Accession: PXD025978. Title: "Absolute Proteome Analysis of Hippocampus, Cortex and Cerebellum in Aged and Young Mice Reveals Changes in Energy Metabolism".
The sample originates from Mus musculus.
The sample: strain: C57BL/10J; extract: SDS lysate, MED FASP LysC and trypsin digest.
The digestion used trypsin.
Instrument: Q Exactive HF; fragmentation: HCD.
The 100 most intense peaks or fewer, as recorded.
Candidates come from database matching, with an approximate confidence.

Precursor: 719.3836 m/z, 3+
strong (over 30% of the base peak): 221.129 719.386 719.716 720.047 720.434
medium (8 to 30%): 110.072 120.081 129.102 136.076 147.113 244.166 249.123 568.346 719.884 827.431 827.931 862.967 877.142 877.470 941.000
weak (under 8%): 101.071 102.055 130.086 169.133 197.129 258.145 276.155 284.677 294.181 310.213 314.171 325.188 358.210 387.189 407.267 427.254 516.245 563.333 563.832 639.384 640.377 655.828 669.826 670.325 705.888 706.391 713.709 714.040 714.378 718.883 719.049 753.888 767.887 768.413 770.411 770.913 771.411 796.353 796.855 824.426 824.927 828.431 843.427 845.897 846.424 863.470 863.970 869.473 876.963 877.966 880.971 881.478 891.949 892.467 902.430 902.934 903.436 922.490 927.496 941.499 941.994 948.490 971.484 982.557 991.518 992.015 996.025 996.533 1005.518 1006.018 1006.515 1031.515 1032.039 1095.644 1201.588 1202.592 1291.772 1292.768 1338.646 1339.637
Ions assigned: y1+ +K (147.113), y2+ +E (276.155), y9++ (516.245), b10++ (563.333), b12++ +PG (640.377), b13++ +M (705.888), b14++ +E (770.411), b15++ +N (827.431), b16++ +V (876.963), b17++ +Q (941.000), b18++ +E (1005.518), y1-H2O+ (129.102), y1-NH3+ (130.086), y2-H2O+ (258.145), y3-NH3+ (387.189), a2+ (197.129), prec-NH3+++ (713.709), prec+++ (719.386), Imm-Q (101.071), Imm-E (102.055), Imm-F (120.081), b10++ iso1 (563.832), b13++ iso1 (706.391), prec-NH3+++ iso1 (714.040), prec-NH3+++ iso2 (714.378), prec+++ iso1 (719.716), prec+++ iso2 (720.047), b14++ iso1 (770.913), b14++ iso2 (771.411), b15++ iso1 (827.931), b15++ iso2 (828.431), b17++ iso1 (941.499), b17++ iso2 (941.994), b18++ iso1 (1006.018), b18++ iso2 (1006.515)
Leading candidate: (-17.03)-QLFRRVASALPGMENVQEK [0.90]
PTMs: cyclisation to pyroglutamate on the N-terminus | Elemental formula: C94H154N28O28S | Protein match: Ras-related protein Rab-6B (Rab6b, P61294) | Position in protein: 165-183 | Species: Mus musculus | Order taken from the database: Q1-L10, P11-G12